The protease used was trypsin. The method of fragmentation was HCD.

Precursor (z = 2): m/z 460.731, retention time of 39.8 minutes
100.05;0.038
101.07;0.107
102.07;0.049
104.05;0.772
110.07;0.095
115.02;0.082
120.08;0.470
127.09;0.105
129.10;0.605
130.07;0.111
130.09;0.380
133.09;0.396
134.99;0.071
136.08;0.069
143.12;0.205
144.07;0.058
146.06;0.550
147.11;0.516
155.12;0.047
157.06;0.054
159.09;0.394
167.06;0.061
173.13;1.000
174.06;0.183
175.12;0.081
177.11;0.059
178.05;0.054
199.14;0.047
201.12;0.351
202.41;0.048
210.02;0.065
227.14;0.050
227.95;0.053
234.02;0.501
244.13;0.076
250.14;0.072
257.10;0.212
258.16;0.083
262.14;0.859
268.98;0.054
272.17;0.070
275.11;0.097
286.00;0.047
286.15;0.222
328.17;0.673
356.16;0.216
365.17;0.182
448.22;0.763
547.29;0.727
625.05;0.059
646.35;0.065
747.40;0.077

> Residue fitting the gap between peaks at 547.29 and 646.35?
They sit 99.06 apart, and that matches valine (V) (residue mass 99.07).

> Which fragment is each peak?
104.05 is M immonium, 129.10 is y1-H2O, 130.09 is y1-NH3, 146.06 is a1, 147.11 is y1, 159.09 is W immonium, 173.13 is int TV-CO, 174.06 is b1, 199.14 is int VV, 201.12 is int TV, 244.13 is y2-H2O, 257.10 is b2-H2O, 258.16 is int VW-CO, 262.14 is y2, 275.11 is b2, 286.15 is int VW, 356.16 is b3-H2O, 448.22 is y3, 547.29 is y4, 646.35 is y5, 747.40 is y6

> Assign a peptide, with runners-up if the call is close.
1) (ac)-MTVVWDK [very high]

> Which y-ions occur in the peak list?
y1, y2, y3, y4, y5 and y6.

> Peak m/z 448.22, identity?
Ion: y3. m/z: 448.22. Corresponds to the last 3 residues (WDK), charge 1+.